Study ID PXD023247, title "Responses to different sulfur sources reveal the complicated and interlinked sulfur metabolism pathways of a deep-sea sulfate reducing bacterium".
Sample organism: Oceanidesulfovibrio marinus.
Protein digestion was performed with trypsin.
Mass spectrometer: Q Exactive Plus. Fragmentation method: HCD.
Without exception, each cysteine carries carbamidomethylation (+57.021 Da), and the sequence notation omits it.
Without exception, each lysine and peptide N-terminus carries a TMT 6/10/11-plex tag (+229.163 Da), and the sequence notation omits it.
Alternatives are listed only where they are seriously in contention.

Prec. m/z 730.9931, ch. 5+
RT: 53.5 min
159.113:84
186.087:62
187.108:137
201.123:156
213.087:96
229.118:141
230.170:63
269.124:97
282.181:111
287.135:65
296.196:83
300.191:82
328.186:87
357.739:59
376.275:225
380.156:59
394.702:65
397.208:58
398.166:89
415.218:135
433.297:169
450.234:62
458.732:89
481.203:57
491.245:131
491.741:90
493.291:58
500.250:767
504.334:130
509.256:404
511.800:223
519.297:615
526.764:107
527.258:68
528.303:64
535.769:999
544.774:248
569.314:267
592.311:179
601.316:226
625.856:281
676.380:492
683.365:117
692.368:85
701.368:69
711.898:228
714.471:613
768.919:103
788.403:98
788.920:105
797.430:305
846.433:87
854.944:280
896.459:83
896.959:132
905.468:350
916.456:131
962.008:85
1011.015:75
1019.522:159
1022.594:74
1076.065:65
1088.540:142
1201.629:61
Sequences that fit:
1. STTPDGQTALLSVIDITDGNATLDGNHPLAGK [0.99]
Modifications: only the fixed ones
Formula: C151[13C]8H262N40[15N]2O55
Calculated mass: 3649.9205 Da
Mass error: +2.4 ppm
Organism: Oceanidesulfovibrio marinus
Observed mass: 3649.929 Da
Order not shown by the fragments: S1-T3, P4-G6, T8-A9, L11-V13, G25-H27, P28-L29
Peak annotations: 159.113 [int SV-CO], 186.087 [int GQ], 187.108 [int SV], 201.123 [int LS], 213.087 [int PD], 229.118 [int ID], 230.170 [tag ion], 269.124 [int GQT-H2O], 282.181 [int PLA], 287.135 [int GQT], 300.191 [int LSV], 328.186 [int VID], 357.739 [y5(2+)], 376.275 [y1], 398.166 [int PDGQ], 415.218 [int SVID], 433.297 [y2], 504.334 [y3], 511.800 [y8(2+)], 519.297 [b3], 569.314 [y9(2+)], 625.856 [y10(2+)], 676.380 [y11(2+)], 711.898 [y12(2+)], 714.471 [y5], 768.919 [y13(2+)], 788.403 [b6], 788.920 [y14-NH3(2+)], 797.430 [y14(2+)], 846.433 [y15-NH3(2+)], 854.944 [y15(2+)], 896.459 [y16-H2O(2+)], 896.959 [y16-NH3(2+)], 905.468 [y16(2+)], 916.456 [b7], 962.008 [y17(2+)], 1011.015 [y18-NH3(2+)], 1019.522 [y18(2+)], 1022.594 [y8], 1076.065 [y19(2+)], 1088.540 [b9], 1201.629 [b10]